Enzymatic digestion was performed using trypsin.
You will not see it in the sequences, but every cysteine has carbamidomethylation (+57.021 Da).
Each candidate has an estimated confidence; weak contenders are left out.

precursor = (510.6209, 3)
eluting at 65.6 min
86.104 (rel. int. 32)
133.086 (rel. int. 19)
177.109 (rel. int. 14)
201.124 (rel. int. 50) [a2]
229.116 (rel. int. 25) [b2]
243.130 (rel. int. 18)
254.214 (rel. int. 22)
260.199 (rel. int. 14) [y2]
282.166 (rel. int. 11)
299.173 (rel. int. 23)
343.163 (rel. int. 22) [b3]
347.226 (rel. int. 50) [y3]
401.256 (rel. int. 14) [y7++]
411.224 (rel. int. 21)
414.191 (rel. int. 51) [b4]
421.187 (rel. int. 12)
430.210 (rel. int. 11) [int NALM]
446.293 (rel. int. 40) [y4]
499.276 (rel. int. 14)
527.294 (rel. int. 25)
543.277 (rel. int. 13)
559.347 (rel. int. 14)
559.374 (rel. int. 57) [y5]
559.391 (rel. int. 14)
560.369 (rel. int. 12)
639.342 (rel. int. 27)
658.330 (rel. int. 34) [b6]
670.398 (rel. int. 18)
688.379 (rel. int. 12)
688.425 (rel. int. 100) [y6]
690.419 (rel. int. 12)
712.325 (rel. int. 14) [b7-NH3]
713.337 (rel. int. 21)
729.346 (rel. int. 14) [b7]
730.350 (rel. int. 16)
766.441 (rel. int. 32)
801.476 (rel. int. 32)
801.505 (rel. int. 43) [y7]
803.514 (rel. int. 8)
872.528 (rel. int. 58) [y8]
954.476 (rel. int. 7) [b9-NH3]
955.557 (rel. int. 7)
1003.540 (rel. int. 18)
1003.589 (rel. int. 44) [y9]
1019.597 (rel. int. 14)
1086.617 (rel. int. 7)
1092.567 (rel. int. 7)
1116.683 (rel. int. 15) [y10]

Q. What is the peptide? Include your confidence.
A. DLNALMALELVSLK - 99%

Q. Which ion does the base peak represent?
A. m/z 688.425, ion y6, the last 6 residues (ELVSLK), charge 1+.